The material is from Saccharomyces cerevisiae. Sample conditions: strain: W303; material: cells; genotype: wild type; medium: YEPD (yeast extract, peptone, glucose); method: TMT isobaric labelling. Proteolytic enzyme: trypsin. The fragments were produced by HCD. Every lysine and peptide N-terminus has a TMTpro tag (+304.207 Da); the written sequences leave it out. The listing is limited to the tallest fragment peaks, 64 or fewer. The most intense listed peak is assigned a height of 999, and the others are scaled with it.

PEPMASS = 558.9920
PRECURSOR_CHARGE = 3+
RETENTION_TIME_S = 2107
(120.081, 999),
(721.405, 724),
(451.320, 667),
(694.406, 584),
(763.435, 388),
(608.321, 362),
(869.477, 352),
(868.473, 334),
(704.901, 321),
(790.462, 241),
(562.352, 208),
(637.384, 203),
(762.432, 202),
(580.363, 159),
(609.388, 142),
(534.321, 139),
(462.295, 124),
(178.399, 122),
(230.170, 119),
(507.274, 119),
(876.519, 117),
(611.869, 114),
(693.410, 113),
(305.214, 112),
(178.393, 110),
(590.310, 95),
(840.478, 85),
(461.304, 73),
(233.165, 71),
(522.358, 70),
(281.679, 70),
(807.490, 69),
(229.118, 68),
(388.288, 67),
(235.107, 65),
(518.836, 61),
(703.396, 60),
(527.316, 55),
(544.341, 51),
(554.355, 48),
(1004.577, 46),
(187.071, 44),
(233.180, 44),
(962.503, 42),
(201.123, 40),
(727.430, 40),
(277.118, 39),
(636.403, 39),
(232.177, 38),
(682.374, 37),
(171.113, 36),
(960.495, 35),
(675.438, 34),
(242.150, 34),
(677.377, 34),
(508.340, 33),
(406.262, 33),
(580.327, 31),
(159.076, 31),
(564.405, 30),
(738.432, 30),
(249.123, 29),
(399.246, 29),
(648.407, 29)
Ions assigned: 451.320: y1; 580.363: y2; 637.384: y3; 694.406: y4; 807.490: y5; 534.321: y7²⁺; 507.274: b2; 608.321: b3; 721.405: b4; 868.473: b5; 562.352: y2-H2O; 281.679: y2-H2O²⁺; 677.377: y4-NH3; 790.462: y5-NH3; 590.310: b3-H2O; 703.396: b4-H2O; 580.327: a3; 693.410: a4; 840.478: a5; 159.076: internal GE-CO; 171.113: internal LG; 187.071: internal GE; 120.081: F immonium; 305.214: tag ion; 869.477: b5 isotope
Peptide matches:
  SDTLFLGGEK (99%)
Chemical formula: C63[13C]14H125N13[15N]4O23; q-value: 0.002; Taxon: Saccharomyces cerevisiae; Neutral mass: 1673.954 Da; Residues the ladder does not order: S1-D2